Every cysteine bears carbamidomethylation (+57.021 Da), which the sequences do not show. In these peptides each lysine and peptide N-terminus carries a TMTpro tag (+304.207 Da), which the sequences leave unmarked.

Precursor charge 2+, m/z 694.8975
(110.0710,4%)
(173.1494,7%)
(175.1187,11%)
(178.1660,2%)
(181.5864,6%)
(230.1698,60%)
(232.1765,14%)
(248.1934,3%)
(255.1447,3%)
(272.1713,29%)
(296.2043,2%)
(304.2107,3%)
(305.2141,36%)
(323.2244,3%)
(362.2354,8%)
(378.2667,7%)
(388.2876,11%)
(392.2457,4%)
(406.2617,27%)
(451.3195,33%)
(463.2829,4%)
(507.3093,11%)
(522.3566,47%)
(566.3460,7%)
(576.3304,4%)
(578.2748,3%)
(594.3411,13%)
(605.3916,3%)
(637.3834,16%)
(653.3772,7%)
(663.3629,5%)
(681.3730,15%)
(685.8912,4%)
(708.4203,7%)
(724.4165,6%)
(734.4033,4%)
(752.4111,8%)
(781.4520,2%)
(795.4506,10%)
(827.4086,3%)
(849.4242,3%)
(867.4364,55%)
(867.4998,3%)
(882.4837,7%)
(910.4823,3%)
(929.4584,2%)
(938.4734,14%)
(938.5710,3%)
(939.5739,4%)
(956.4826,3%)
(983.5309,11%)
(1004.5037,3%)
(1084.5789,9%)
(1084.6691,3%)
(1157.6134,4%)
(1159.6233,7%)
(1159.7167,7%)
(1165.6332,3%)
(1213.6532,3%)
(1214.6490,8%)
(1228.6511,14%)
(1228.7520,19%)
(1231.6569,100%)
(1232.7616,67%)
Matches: {"TTSSADAK": "very high, 99%"}
Modified residues: only the fixed ones
Monoisotopic mass: 1387.7804 Da
Mass error: +0.0 ppm
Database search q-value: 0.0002
From protein: Selenocysteine insertion sequence-binding protein 2 (Secisbp2, Q3U1C4)
Position in protein: 330-337
Organism: Mus musculus
Residues the ladder does not order: none
Matched peaks:
  451.3195 y1
  522.3566 y2
  637.3834 y3
  708.4203 y4
  795.4506 y5
  882.4837 y6
  983.5309 y7
  406.2617 b1
  507.3093 b2
  594.3411 b3
  681.3730 b4
  752.4111 b5
  867.4364 b6
  938.4734 b7
  576.3304 b3-H2O
  663.3629 b4-H2O
  734.4033 b5-H2O
  849.4242 b6-H2O
  378.2667 a1
  566.3460 a3
  653.3772 a4
  724.4165 a5
  910.4823 a7
  685.8912 precursor-H2O^2
  305.2141 intact tag

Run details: The biological material was derived from Mus musculus. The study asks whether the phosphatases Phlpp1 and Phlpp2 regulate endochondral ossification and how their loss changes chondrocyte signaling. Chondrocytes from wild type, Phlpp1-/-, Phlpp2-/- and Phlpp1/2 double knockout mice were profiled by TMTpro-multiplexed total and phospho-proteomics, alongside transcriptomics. Sample details: material: chondrocytes; extract: total protein (unenriched); fraction: 01. Digestion protease: trypsin. The mass spectrometer used for acquisition was Orbitrap Fusion Lumos.